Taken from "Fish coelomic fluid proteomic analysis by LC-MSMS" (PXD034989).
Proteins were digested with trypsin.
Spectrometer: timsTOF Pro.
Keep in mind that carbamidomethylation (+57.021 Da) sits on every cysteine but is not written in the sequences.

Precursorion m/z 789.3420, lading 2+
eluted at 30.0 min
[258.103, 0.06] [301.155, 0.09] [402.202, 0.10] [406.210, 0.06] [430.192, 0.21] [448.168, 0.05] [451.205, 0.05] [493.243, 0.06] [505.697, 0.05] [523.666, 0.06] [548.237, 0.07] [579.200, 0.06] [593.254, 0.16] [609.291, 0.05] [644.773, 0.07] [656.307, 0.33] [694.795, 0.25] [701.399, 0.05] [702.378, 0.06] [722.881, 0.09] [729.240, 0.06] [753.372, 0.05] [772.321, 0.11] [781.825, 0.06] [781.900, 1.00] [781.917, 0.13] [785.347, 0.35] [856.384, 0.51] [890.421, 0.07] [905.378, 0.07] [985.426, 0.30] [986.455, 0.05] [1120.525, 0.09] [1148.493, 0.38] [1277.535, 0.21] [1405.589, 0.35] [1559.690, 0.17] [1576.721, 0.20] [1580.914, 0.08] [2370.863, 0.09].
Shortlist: {"ATQEYEAEYSVCK": "firm, 99%"}
Mods: only the fixed ones
Theoretical neutral mass: 1576.6715 Da
Mass error: -1.3 ppm
Matched intensity: 46%
Bonds covered: 9 of 12
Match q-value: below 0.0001
Fragment assignments: y3 = 406.210; b4 = 430.192; y4 = 493.243; b5 = 593.254; y5 = 656.307; y6 = 785.347; y7 = 856.384; y8 = 985.426; y9 = 1148.493; y10 = 1277.535; y11 = 1405.589